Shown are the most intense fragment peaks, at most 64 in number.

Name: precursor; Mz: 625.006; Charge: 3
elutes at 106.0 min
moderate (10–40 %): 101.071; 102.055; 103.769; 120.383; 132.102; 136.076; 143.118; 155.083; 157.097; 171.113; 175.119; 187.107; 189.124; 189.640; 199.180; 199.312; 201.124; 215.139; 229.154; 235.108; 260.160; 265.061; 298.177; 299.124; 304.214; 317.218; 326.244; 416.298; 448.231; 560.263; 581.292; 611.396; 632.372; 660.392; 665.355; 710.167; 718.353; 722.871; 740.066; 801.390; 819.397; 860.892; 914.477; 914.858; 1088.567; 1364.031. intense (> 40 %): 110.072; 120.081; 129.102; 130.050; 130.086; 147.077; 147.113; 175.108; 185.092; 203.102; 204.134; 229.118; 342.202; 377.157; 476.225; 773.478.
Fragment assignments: {"y_1-NH3+": 130.086, "b_2-H2O+": 185.092, "y_1-H2O+": 129.102, "a_2+": 175.108, "y_1+": 147.113, "int. LLD": 342.202, "b_2+": 203.102, "E immonium": 102.055, "y_5+": 632.372, "y_9+": 1088.567, "y_12++": 722.871, "b_3-H2O+": 298.177, "y_3+": 416.298, "y_11++": 665.355, "Q immonium": 101.071}
Hits:
* TTLLDLQNNDISELRK, highly likely, 90%
Chemical formula: C79H137N23O29
Explained intensity: 30%
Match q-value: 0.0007
Protein's organism: Homo sapiens
Precursor neutral mass: 1871.996 Da
Cleavage: one end was not made by the enzyme
Order not shown by the fragments: L6-Q7, N8-I11, S12-E13, L14-R15

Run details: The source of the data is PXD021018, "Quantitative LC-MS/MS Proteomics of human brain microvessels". Organism: Homo sapiens. Experimental condition: material: brain microvessels; extract: tryptic peptides (FASP). For digestion, trypsin was used. Tandem mass spectra were obtained on Q Exactive HF by means of HCD fragmentation.